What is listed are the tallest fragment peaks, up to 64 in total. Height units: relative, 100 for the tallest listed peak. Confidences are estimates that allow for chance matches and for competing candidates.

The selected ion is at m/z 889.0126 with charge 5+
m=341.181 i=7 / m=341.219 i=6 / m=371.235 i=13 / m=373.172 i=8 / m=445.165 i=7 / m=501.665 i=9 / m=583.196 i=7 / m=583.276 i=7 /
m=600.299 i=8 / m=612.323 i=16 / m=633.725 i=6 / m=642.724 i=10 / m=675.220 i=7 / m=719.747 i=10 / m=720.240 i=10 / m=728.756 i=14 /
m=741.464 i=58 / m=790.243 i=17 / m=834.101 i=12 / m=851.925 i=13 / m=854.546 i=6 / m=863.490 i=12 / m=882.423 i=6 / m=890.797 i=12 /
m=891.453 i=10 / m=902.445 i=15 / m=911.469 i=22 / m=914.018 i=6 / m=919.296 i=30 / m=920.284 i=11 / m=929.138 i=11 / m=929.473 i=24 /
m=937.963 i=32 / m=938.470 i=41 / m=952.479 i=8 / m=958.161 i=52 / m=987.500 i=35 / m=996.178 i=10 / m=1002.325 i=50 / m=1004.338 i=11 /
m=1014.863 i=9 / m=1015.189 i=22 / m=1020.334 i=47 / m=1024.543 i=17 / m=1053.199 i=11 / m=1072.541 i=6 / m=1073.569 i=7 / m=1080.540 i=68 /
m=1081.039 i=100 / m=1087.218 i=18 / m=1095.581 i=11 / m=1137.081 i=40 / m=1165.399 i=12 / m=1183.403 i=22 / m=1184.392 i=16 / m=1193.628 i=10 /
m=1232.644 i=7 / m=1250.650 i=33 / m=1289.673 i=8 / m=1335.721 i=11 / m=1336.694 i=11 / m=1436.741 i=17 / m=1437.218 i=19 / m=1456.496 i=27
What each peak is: y5 at 612.323; y8 +GLE at 911.469; y9 +L at 1024.543; y10 +A at 1095.581; y11 +H at 1232.644; y12 +G at 1289.673; y13 +F at 1436.741; y15++ +HE at 851.925; y16++ +T at 902.445; y17++ +A at 937.963; y18++ +V at 987.500; y19++ +W at 1080.540; y20++ +L at 1137.081; y21++ +L at 1193.628; y22++ +N at 1250.650; y22+++ at 834.101; y24++ +GI at 1335.721; y24+++ at 890.797; y25+++ +D at 929.138; y26+++ +S at 958.161; y28+++ +GI at 1014.863; y29+++ +D at 1053.199; b3 +C(cam)HF at 445.165; b5 +DD at 675.220; b6 +D at 790.243; b7 +E at 919.296; b8 +T at 1020.334; b9 +Y at 1183.403; b10++ +T at 642.724; b12 +DG at 1456.496; b12++ at 728.756; b8-H2O at 1002.325; b8-H2O++ at 501.665; b9-H2O at 1165.399; b9-H2O++ at 583.196; b10-H2O++ at 633.725; b12-H2O++ at 719.747; int. INL at 341.219; int. DGIS at 373.172; y25+++ 13C at 929.473; y17++ 13C at 938.470; y28+++ 13C at 1015.189; y19++ 13C at 1081.039
Likeliest peptide: C(cam)HFDDDETYTDGISDGINLLWVATHEFGHALGLEHSNVR 99%
Mods: carbamidomethylation on C1
Explained intensity: 78%
Cleavages seen: 27 of 38
Protein match: Peptidase metallopeptidase domain-containing protein (NEMVEDRAFT_v1g164094, A7RY78)
Protein positions: 189-227
Taxon: Nematostella vectensis
Precursor neutral mass: 4440.027 Da
Order not shown by the fragments: C1-F3, G16-I17, H25-E26, G32-E34, H35-R39

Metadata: Sample organism: Nematostella vectensis. Digestion enzyme: trypsin. Note that the data were acquired on Q Exactive with HCD fragmentation.